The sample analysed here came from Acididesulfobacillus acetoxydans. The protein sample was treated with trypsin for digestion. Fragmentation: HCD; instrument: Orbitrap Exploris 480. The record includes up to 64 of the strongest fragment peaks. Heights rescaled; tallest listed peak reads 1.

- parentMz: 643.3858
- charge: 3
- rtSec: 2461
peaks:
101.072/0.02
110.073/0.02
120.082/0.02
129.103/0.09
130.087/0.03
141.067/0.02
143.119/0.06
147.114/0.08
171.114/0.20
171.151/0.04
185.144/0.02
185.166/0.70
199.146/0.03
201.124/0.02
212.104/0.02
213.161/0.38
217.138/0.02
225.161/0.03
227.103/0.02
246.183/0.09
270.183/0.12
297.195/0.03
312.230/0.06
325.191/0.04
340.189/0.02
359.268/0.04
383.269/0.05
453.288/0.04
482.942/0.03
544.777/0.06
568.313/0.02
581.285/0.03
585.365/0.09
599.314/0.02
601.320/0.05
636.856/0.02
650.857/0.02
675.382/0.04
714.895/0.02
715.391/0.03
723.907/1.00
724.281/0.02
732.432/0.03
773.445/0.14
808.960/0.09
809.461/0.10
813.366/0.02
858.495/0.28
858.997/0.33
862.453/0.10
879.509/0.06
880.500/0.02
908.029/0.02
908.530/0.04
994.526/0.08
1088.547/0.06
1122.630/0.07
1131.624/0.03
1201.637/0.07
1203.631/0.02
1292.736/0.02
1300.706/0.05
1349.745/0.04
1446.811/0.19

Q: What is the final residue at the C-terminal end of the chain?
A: Lysine, i.e. K.

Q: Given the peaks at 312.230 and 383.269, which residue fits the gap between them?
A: The distance between the peaks is 71.039, which fits the residue mass of alanine (A), 71.037.

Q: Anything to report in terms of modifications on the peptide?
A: Negative.

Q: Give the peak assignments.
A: 147.114 y1 | 246.183 y2 | 359.268 y3 | 585.365 y5 | 732.432 y6 | 879.509 y7 | 994.526 y8 | 1122.630 y9 | 1292.736 y11 | 1349.745 y12 | 675.382 y12^2+ | 1446.811 y13 | 723.907 y13^2+ | 773.445 y14^2+ | 808.960 y15^2+ | 858.495 y16^2+ | 908.029 y17^2+ | 213.161 b2 | 312.230 b3 | 383.269 b4 | 129.103 y1-H2O | 130.087 y1-NH3 | 714.895 y13-H2O^2+ | 715.391 y13-NH3^2+ | 185.166 a2 | 143.119 int(VA-CO) | 171.114 int(VA) | 171.151 int(VV-CO) | 199.146 int(VV) | 212.104 int(PGG) | 227.103 int(PE) | 270.183 int(VVA) | 325.191 int(AVPG) | 340.189 int(PEI) | 453.288 int(PGGLK) | 568.313 int(PGGLKD) | 120.082 Imm-F | 809.461 y15^2+ isotope | 858.997 y16^2+ isotope | 908.530 y17^2+ isotope

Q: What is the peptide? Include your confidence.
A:
1) IVVAVPGGLKDFFPEIVK [high, 99%]

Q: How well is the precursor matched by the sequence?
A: m/z (calc) = 643.3800; error = +9.0 ppm.